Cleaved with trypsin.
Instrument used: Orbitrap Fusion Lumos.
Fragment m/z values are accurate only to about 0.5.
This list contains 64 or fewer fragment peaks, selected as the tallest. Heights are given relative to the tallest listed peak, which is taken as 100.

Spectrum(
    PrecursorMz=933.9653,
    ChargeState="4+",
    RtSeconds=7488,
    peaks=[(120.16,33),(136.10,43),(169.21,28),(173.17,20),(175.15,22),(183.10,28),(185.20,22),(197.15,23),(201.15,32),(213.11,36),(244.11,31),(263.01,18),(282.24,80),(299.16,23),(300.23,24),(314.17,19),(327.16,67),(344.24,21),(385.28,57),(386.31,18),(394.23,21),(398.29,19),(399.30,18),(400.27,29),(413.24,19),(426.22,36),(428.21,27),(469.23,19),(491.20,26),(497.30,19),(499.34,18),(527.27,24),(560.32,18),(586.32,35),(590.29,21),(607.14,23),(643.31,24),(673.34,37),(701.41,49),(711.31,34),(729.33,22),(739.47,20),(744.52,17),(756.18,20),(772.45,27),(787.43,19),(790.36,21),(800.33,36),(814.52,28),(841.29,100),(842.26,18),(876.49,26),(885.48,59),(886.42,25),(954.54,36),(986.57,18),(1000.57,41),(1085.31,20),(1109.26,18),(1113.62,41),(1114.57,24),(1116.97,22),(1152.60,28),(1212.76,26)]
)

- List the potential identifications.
  VTVIDDFITPDNVAGYM[Oxidation]NAGFTYVIDAIDSVRPK
Est. probability: 99%
Runners-up: -

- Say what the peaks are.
  282.24 [b3-H2O] | 885.48 [y8] | 385.28 [a4] | 701.41 [y6] | 136.10 [imm Y] | 1000.57 [y9] | 1113.62 [y10] | 586.32 [y5] | 120.16 [imm F] | 201.15 [b2] | 244.11 [y2] | 400.27 [y3] | 183.10 [b2-H2O] | 814.52 [y7] | 1152.60 [y21++] | 772.45 [b7-H2O] | 876.49 [y16++] | 1212.76 [y11] | 886.42 [y8 M+1] | 643.31 [b6] | 300.23 [b3] | 1114.57 [y10 M+1] | 607.14 [y11++] | 1116.97 [y20++] | 790.36 [b7] | 173.17 [a2] | 413.24 [b4] | 499.34 [y4] | 986.57 [b9-H2O]

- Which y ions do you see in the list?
  y2, y3, y4, y5, y6, y7, y8, y9, y10, y11, y16, y20 and y21.

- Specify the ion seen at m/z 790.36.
  m/z 790.36: b7, the first 7 residues (VTVIDDF), charge 1+.